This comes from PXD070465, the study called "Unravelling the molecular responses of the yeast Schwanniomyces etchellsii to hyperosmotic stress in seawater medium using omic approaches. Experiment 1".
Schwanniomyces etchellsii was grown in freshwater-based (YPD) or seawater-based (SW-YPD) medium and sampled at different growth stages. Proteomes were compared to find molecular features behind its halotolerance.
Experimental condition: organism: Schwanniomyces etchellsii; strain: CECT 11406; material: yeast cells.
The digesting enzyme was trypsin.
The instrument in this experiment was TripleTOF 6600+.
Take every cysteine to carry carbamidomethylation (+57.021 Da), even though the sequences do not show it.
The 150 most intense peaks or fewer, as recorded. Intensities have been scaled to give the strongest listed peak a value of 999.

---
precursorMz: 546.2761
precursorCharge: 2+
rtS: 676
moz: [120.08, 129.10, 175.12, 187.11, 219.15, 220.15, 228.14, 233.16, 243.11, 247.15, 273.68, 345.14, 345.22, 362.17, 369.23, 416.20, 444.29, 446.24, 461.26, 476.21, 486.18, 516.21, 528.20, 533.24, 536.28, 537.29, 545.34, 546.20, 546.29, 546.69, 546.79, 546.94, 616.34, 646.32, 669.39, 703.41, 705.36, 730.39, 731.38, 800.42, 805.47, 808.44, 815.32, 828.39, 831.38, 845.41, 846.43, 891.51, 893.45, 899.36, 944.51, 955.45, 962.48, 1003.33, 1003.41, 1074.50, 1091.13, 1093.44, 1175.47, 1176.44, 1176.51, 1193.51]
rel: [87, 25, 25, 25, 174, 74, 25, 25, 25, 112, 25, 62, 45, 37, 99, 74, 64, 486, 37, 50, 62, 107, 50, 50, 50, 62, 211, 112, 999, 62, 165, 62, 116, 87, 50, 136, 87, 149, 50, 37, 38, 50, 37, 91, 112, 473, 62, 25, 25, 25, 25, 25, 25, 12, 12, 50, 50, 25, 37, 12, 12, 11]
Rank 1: FVDNGIPSSR (very strong)
Modifications: none; Molecular formula: C47H74N14O16; Theoretical neutral mass: 1090.5407 Da; Bonds covered: 6 of 9; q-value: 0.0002
Peaks accounted for:
immonium F 120.08
y1 175.12
a2 219.15
b2 247.15
b3 362.17
y4 446.24
b4 476.21
b5-NH3 516.21
b5 533.24
y6 616.34
b6 646.32
y7 730.39
y8-NH3 828.39
y8 845.41
Further peaks fit a co-eluting peptide: TNESAGDGTTSATVLGR, 3+, precursor 546.26. Ions: b3 345.14, y3 345.22, y5 545.34, y7 703.41